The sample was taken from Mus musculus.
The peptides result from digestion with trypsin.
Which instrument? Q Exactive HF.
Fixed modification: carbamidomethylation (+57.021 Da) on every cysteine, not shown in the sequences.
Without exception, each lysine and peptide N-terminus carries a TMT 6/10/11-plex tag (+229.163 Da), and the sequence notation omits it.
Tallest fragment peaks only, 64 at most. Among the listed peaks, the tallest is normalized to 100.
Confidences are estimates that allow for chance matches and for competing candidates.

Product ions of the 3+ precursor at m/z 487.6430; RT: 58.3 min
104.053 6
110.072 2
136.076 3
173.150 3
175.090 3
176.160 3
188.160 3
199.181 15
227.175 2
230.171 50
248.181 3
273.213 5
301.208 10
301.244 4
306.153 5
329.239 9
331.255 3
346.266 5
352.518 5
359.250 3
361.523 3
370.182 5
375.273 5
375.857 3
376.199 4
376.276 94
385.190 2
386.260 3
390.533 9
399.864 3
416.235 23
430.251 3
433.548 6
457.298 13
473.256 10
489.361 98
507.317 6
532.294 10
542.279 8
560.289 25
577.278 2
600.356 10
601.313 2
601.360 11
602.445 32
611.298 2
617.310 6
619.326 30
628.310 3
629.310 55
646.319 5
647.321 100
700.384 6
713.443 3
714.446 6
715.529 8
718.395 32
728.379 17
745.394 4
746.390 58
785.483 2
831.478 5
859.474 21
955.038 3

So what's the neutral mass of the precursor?
1459.907 Da, from (m/z − 1.00728) × 3.

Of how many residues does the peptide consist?
The peptide is 10 residues long.

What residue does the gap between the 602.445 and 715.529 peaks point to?
The separation is 113.084, consistent with leucine or isoleucine (L/I) at residue mass 113.084.

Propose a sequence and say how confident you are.
ADGSSVLIIK
Match confidence: 99%
Competing matches: none close

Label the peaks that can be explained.
199.181 [internal-LI-CO] | 227.175 [internal-LI] | 230.171 [tag ion] | 273.213 [a1] | 301.208 [b1] | 359.250 [y1-NH3] | 376.276 [y1] | 416.235 [b2] | 473.256 [b3] | 489.361 [y2] | 532.294 [a4] | 542.279 [b4-H2O] | 560.289 [b4] | 602.445 [y3] | 619.326 [a5] | 629.310 [b5-H2O] | 647.321 [b5] | 715.529 [y4] | 718.395 [a6] | 728.379 [b6-H2O] | 746.390 [b6] | 831.478 [a7] | 859.474 [b7]